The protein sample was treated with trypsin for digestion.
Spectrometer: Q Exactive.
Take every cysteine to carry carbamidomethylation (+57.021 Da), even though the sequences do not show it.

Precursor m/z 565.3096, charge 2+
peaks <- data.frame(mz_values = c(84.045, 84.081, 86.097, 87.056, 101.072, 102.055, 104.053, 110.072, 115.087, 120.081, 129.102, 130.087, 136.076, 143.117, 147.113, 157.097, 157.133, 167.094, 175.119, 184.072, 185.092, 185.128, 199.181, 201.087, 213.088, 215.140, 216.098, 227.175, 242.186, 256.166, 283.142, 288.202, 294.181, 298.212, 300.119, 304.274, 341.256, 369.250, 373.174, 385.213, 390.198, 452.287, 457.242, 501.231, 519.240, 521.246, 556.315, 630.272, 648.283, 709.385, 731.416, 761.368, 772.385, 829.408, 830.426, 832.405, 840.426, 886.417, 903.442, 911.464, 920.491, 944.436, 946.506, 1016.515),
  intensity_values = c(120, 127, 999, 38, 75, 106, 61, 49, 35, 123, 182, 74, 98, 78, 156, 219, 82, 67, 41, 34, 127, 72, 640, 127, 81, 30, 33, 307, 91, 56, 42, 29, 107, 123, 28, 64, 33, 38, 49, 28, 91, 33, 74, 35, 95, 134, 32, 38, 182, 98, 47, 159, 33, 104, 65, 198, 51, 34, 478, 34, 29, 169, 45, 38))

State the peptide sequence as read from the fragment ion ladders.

From precursor m/z 565.3096 and charge 2+, the neutral mass comes to 1128.605 Da.

From the C-terminus, the y series, with water plus one proton (19.018) as its origin:
y1 147.113: +128.095 = K
y3 390.198: +243.085 = a gap that could be D + Q, or E + N, or G + W
y4 519.240: +129.042 = E
y5 648.283: +129.043 = E
y6 761.368: +113.085 = L/I
y7 832.405: +71.037 = A
y8 903.442: +71.037 = A
From the end of the y ladder to the whole peptide (MH+): 226.17 = possibly L/I + L/I

From the N-terminus, the b series, with one proton (1.007) as its origin:
b2 227.175: +226.168 = possibly L/I + L/I
b3 298.212: +71.037 = A
b4 369.250: +71.038 = A

Together the steps give {226.168}AALEE{243.085}K, with each open stretch written as its mass. Leu and Ile weigh the same, so both are written L.

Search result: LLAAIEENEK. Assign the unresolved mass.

226.168 Da is LL, whose residues add up to 226.168.
243.085 Da is NE, whose residues add up to 243.086.
Peptide mass: 1128.603 Da (calculated).

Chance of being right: 0.99
Peak labels: 147.113 = y1 | 390.198 = y3 | 519.240 = y4 | 648.283 = y5 | 761.368 = y6 | 832.405 = y7 | 903.442 = y8 | 227.175 = b2 | 298.212 = b3 | 369.250 = b4 | 129.102 = y1-H2O | 130.087 = y1-NH3 | 373.174 = y3-NH3 | 501.231 = y4-H2O | 630.272 = y5-H2O | 886.417 = y8-NH3 | 199.181 = a2 | 341.256 = a4 | 157.133 = int. LA-CO | 185.128 = int. LA | 256.166 = int. LAA | 84.045 = E-H2O immonium | 84.081 = K-NH3 immonium | 86.097 = L/I immonium | 87.056 = N immonium | 102.055 = E immonium
Probable co-eluting peptide: SPDGSEVYFK/2 at m/z 564.76, with 185.092 = b2 | 294.181 = y2 | 300.119 = b3 | 457.242 = y3 | 556.315 = y4 | 772.385 = y6 | 829.408 = y7 | 944.436 = y8